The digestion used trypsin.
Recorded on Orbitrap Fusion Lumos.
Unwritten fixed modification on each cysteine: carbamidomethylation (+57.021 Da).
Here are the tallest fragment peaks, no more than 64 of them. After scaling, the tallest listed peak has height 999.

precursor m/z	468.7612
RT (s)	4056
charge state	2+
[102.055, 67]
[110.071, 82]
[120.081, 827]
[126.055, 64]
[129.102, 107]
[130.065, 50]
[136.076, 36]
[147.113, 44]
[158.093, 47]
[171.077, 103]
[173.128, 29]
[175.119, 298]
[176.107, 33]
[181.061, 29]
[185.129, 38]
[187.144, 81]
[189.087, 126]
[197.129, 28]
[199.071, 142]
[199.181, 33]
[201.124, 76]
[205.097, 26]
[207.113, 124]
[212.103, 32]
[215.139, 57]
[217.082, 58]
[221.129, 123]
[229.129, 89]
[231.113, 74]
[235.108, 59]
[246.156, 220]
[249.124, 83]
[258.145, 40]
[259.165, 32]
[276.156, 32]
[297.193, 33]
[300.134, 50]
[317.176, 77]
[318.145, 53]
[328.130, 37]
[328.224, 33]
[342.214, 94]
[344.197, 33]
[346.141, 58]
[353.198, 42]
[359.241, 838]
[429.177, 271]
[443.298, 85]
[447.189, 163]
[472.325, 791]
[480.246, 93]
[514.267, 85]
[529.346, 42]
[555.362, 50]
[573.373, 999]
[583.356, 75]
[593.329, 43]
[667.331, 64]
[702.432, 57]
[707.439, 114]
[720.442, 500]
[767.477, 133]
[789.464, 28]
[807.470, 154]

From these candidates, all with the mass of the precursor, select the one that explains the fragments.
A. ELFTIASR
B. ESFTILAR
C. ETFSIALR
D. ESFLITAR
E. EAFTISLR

B = ESFTILAR. Matched b and y fragment ions: 2 for A, 8 for B, 4 for C, 6 for D and 2 for E.

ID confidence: confident
Fragment assignments: 102.055 a1; 120.081 imm(F); 158.093 y1-NH3; 175.119 y1; 185.129 int LA; 187.144 int TI-CO; 189.087 a2; 197.129 int TI-H2O; 199.071 b2-H2O; 207.113 int SF-CO; 215.139 int TI; 217.082 b2; 221.129 int FT-CO; 229.129 y2-NH3; 231.113 int FT-H2O; 235.108 int SF; 246.156 y2; 249.124 int FT; 328.224 int TIL; 342.214 y3-NH3; 346.141 b3-H2O; 359.241 y3; 447.189 b4-H2O; 472.325 y4; 555.362 y5-H2O; 573.373 y5; 702.432 y6-H2O; 720.442 y6; 789.464 y7-H2O; 807.470 y7